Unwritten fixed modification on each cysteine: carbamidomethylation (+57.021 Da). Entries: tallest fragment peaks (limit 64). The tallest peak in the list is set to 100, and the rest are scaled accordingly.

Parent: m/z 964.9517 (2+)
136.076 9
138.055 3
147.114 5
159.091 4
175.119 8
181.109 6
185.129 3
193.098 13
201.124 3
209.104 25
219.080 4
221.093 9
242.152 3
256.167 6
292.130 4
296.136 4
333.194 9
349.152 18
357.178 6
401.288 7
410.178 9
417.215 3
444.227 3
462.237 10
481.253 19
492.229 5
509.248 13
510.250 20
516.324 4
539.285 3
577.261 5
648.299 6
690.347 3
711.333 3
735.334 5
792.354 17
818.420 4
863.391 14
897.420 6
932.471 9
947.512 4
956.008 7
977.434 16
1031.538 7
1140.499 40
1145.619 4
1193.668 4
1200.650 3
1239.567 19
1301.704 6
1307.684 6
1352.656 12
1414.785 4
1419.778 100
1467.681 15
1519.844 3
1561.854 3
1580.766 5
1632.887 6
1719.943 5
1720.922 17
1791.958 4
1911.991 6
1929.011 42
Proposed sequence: GYQLDLVYNAGSGEEWK
How sure: 0.99
PTMs: none; Error: -3.3 ppm; Matched intensity: 38%; Bonds covered: 14 of 16; Source protein: Secreted protein (SRIMR7_30095, A0ABY3Z7W2); Residues: 353-369; Observed mass: 1927.889 Da; Order taken from the database: G1-Y2, G13-E14
Labelled peaks: 147.114 [y1 +K], 333.194 [y2 +W], 648.299 [y5 +GEE], 735.334 [y6 +S], 792.354 [y7 +G], 863.391 [y8 +A], 977.434 [y9 +N], 1140.499 [y10 +Y], 1239.567 [y11 +V], 1352.656 [y12 +L], 1580.766 [y14 +LD], 221.093 [b2 +GY], 349.152 [b3 +Q], 462.237 [b4 +L], 577.261 [b5 +D], 690.347 [b6 +L], 1467.681 [b14], 444.227 [b4-H2O], 193.098 [a2], 357.178 [int. QLD], 136.076 [imm(Y)], 159.091 [imm(W)]

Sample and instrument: Species of origin: Streptomyces rimosus subsp. rimosus. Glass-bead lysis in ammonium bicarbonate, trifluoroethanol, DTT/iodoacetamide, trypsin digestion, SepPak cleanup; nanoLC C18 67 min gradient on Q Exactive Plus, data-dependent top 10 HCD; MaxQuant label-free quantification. Experimental condition: material: cells. Proteins were cut into peptides with trypsin. The peak lists were processed by MaxQuant, which moves fragments of known charge to their 1+ m/z.